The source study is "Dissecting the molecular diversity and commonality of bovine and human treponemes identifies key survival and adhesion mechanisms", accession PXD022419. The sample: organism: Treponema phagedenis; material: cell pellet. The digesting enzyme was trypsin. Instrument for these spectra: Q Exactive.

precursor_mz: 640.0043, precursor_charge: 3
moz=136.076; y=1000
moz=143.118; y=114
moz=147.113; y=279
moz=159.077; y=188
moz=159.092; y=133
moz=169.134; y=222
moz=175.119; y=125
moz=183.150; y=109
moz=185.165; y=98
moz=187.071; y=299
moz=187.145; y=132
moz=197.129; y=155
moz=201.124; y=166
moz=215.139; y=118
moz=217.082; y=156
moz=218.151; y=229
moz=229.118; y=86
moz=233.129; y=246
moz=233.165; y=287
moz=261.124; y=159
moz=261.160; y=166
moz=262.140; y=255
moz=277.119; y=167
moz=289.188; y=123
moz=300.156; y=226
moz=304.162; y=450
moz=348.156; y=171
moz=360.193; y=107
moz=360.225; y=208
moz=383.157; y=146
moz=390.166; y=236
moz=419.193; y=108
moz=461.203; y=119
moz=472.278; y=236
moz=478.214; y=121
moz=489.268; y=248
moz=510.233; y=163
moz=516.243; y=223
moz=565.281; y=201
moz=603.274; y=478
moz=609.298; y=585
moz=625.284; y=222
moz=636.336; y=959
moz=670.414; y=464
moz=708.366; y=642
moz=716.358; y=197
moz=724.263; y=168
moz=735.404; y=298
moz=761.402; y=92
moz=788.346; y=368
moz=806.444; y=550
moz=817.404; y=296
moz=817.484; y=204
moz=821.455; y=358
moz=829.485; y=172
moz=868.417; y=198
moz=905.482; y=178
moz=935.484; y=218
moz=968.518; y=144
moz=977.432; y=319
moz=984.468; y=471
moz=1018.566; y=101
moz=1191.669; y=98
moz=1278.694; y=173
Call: AHDSVVVLLPVYFTDDK 0.99
PTMs: none
Precursor error: +1.4 ppm
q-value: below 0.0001
Ions assigned: 147.113 [y1], 262.140 [y2], 478.214 [y4], 625.284 [y5], 788.346 [y6], 984.468 [y8], 510.233 [b5], 609.298 [b6], 708.366 [b7], 821.455 [b8], 360.193 [internal PVY], 136.076 [immonium Y]
Likely co-fragmented peptide: EGVDC(cam)YPYEAVFEAAAK, 3+, precursor 640.29. Ions: 187.071 [b2], 218.151 [y2], 289.188 [y3], 360.225 [y4], 489.268 [y5], 636.336 [y6], 724.263 [b6], 735.404 [y7], 806.444 [y8], 935.484 [y9]